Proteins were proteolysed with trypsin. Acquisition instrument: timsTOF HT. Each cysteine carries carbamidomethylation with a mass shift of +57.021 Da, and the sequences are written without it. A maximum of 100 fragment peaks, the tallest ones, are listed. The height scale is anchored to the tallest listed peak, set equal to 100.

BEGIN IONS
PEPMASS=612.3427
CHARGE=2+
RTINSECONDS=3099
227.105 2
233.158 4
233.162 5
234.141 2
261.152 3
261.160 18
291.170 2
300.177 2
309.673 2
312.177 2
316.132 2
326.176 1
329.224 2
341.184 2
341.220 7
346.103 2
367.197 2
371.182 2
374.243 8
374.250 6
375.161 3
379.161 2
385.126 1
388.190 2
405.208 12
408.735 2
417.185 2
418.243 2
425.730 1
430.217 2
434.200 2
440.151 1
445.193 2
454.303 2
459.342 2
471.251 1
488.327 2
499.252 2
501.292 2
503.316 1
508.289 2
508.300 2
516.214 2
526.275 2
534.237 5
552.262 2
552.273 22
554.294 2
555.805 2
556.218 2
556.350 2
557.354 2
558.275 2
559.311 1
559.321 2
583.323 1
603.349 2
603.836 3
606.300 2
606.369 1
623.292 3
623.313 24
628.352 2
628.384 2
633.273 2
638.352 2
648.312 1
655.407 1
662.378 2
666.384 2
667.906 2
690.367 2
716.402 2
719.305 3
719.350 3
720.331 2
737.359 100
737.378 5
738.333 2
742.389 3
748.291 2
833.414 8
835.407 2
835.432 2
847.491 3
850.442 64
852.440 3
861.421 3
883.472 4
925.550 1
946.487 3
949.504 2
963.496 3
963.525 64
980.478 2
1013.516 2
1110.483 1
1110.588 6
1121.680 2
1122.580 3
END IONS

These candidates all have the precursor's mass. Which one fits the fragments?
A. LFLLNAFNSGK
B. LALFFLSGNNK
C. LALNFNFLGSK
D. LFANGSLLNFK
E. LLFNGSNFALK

LFLLNAFNSGK, option A. Matches among the b and y ions: 12 for A, 4 for B, 5 for C, 4 for D and 6 for E.

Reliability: high, 99%
Peak assignments: 291.170 -> y3, 405.208 -> y4, 552.273 -> y5, 623.313 -> y6, 737.359 -> y7, 850.442 -> y8, 425.730 -> y8^2+, 963.525 -> y9, 1110.588 -> y10, 555.805 -> y10^2+, 261.160 -> b2, 374.243 -> b3, 388.190 -> y4-NH3, 606.300 -> y6-NH3, 719.350 -> y7-H2O, 720.331 -> y7-NH3, 833.414 -> y8-NH3, 946.487 -> y9-NH3, 233.162 -> a2, 603.349 -> prec-H2O^2+, 603.836 -> prec-NH3^2+, 341.220 -> internal LLN